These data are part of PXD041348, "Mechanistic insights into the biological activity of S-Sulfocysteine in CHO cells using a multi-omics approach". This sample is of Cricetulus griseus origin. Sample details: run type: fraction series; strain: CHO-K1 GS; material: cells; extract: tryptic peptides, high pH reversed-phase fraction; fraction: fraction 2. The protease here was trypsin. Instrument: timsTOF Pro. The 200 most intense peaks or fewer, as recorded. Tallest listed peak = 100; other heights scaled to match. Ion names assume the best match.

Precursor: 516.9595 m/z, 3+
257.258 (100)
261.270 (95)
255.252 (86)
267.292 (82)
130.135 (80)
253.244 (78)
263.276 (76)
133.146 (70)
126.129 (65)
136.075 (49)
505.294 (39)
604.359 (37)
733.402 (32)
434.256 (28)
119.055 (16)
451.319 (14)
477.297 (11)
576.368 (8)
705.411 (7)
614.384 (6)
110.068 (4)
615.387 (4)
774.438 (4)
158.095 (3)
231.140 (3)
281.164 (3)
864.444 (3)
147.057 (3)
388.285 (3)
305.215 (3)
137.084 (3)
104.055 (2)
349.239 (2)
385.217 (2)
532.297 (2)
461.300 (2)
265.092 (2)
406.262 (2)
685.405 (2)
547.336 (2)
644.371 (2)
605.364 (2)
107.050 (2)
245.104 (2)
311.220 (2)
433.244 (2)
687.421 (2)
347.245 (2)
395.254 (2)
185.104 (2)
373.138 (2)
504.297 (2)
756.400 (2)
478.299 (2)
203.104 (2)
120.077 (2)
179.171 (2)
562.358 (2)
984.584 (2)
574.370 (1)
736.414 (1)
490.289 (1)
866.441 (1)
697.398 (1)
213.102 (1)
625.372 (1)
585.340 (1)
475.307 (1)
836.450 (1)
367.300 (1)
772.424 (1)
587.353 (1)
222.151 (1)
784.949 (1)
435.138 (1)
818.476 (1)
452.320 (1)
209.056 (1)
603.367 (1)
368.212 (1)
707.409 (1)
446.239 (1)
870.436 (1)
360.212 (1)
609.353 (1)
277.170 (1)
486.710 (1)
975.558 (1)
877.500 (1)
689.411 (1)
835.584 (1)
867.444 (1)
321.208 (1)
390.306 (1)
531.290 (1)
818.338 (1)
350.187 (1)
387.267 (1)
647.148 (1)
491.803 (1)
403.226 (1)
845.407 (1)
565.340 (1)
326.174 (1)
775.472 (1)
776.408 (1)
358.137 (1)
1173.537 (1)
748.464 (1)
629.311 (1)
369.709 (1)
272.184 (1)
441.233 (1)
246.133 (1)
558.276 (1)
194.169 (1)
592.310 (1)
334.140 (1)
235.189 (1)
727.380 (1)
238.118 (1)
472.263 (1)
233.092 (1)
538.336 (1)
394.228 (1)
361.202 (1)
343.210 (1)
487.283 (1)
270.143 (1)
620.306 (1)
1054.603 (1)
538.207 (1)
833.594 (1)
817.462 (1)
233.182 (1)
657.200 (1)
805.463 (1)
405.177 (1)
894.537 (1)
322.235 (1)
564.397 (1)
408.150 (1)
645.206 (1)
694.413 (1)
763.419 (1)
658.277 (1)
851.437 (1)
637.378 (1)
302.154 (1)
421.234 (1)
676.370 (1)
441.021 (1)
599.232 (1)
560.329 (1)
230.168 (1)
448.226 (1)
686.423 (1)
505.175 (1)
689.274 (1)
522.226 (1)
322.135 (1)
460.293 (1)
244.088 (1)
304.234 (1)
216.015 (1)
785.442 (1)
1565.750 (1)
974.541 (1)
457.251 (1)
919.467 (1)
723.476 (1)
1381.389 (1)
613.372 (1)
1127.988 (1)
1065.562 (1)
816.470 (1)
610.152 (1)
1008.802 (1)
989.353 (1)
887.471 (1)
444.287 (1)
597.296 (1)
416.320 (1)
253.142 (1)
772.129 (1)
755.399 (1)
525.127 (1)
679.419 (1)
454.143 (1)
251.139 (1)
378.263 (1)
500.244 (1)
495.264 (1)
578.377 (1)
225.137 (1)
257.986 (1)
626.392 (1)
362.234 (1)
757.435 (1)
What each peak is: 130.135 = reporter, 133.146 = reporter, 126.129 = reporter, 136.075 = immonium Y, 505.294 = b(2), 604.359 = b(3), 733.402 = b(4), 434.256 = b(1), 451.319 = y(1), 477.297 = a(2), 576.368 = a(3), 705.411 = a(4), 614.384 = y(2), 615.387 = y(2) isotope, 864.444 = b(5), 305.215 = intact tag, 104.055 = immonium M, 406.262 = a(1), 605.364 = b(3) isotope, 478.299 = a(2) isotope, 836.450 = a(5), 452.320 = y(1) isotope, 343.210 = y(3)^2, 487.283 = b(2)-H2O
Candidate peptides: {"[+304.2071]-EAVEMAYK[+304.2071]": 0.99}
Chemical formula: C57[13C]14H115N11[15N]4O20S
Mass error: +3.4 ppm
Backbone bonds with an ion: 7 of 7
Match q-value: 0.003
Residues whose order the peaks leave open: none